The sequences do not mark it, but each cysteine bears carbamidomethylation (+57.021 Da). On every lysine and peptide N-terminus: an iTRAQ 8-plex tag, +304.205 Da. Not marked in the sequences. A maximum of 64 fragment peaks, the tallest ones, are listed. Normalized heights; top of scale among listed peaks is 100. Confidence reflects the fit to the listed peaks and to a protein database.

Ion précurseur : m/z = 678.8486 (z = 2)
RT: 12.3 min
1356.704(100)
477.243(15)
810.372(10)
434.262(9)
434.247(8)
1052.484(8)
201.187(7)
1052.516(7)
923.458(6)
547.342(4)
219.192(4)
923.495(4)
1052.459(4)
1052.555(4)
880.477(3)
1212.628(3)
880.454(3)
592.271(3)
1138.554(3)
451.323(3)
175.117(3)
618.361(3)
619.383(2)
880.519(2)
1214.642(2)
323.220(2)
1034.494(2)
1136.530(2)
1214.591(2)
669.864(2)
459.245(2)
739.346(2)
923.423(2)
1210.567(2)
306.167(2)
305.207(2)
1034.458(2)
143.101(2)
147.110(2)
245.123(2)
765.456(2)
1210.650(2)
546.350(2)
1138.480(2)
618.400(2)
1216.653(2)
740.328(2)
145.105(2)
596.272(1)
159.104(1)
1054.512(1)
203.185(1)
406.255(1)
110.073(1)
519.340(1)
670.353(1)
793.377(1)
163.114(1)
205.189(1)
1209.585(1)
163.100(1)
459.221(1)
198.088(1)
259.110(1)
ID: EIAFDQSSR (high)
Modified residues: only the fixed ones; Formula: C51[13C]7H93N16[15N]O20; Calculated monoisotopic mass: 1355.6988 Da; Order not shown by the fragments: Q6-S8
Explained peaks: {"175.12": "y1", "245.12": "y2-NH3", "406.26": "a1", "434.26": "b1", "477.24": "y4", "519.34": "a2", "547.34": "b2", "592.27": "y5", "669.86": "precursor-H2O^2+", "670.35": "precursor-NH3^2+", "739.35": "y6", "765.46": "b4", "810.37": "y7", "880.48": "b5", "923.46": "y8", "1356.70": "precursor"}

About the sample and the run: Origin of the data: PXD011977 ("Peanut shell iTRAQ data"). organism=Arachis hypogaea. Conditions of this sample: run type: fraction series; material: shell; extract: high-pH reversed-phase peptide fraction; itraq channels: mixed treatment conditions. Digestion protease: trypsin. MS/MS acquired on TripleTOF 5600.